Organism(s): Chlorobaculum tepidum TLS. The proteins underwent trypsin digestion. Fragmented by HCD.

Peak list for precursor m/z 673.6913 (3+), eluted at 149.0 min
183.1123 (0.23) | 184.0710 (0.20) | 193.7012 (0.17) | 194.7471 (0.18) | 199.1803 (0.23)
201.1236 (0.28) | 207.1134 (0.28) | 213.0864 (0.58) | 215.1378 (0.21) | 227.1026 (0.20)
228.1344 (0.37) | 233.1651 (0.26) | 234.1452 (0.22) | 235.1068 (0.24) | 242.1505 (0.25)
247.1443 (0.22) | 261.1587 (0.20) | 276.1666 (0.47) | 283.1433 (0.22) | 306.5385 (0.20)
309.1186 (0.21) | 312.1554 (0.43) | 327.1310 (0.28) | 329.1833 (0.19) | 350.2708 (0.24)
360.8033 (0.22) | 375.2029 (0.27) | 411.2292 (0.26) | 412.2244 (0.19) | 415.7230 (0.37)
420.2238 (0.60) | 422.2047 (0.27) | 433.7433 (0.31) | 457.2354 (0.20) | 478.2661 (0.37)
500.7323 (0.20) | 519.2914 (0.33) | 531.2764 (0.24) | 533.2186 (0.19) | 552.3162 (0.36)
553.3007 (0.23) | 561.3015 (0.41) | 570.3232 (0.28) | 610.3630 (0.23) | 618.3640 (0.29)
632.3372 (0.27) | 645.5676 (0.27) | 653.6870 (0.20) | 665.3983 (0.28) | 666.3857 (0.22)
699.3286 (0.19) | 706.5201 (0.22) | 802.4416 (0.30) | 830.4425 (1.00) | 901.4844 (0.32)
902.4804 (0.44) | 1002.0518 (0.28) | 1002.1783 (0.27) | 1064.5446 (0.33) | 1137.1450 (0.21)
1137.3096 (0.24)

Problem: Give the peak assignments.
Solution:
ion	m/z
y2+	234.1452
y3+	420.2238
y4+	519.2914
y5+	618.3640
y7+	830.4425
y7++	415.7230
y8+	901.4844
y9+	1064.5446
b5+	457.2354
b6+	570.3232
b4-NH3+	327.1310
b6-H2O+	552.3162
b6-NH3+	553.3007
b7-H2O+	665.3983
b7-NH3+	666.3857
int(PDV)	312.1554
int(GGTL)	329.1833

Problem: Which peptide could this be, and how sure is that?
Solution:
1. QGGTLLINSAYAPDVVWSK: 99%

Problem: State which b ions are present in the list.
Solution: b5 and b6.